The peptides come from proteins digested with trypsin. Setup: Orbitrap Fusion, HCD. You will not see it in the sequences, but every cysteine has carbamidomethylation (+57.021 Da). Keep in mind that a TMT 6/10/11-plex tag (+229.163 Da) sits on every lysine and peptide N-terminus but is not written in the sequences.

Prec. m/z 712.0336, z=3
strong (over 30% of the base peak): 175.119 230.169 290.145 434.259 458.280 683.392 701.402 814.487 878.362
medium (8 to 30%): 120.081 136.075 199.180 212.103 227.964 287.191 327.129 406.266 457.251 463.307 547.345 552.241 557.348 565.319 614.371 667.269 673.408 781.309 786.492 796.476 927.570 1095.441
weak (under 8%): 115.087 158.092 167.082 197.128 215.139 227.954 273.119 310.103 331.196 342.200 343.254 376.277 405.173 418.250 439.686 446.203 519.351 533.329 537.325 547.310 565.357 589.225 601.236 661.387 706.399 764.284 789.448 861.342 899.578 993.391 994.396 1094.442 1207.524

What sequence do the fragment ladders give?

A precursor at m/z 712.0336 with charge 3+ means a neutral mass of 2133.079 Da.

Reading the y ions from the C-terminus, with water plus a proton (19.018) as the start:
y1 175.119: +156.101 = R
y2 290.145: +115.026 = D
y3 405.173: +115.028 = D
y4 552.241: +147.068 = F
y5 667.269: +115.028 = D
y6 781.309: +114.040 = N
y7 878.362: +97.053 = P
y8 993.391: +115.029 = D
y9 1094.442: +101.051 = T
y10 1207.524: +113.082 = L/I
Step from the final y ion to the whole peptide (MH+): 926.56 = a gap that this step does not resolve

b ions: N-terminus first, starting mass one proton (1.007):
b1 343.254: +342.247 = L/I with the terminal +229.16
b2 458.280: +115.026 = D
b3 557.348: +99.068 = V
b4 614.371: +57.023 = G
b5 701.402: +87.031 = S
b6 814.487: +113.085 = L/I
b7 927.570: +113.083 = L/I

Calculated mass 2133.079 Da; matched peptide LDVGSLLITDPNDFDDR. These steps cannot tell L from I.

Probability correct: 99%
Matched peaks: 120.08 F immonium, 158.09 y1-NH3, 175.12 y1, 197.13 internal-IT-H2O, 212.10 internal-PN, 215.14 internal-IT, 230.17 whole tag, 273.12 y2-NH3, 290.15 y2, 327.13 internal-DPN, 343.25 b1, 405.17 y3, 439.69 y7(2+), 458.28 b2, 552.24 y4, 557.35 b3, 589.23 internal-PNDFD, 614.37 b4, 667.27 y5, 673.41 a5, 683.39 b5-H2O, 701.40 b5, 764.28 y6-NH3, 781.31 y6, 786.49 a6, 796.48 b6-H2O, 814.49 b6, 861.34 y7-NH3, 878.36 y7, 899.58 a7, 927.57 b7, 993.39 y8, 994.40 y8 isotope, 1094.44 y9, 1207.52 y10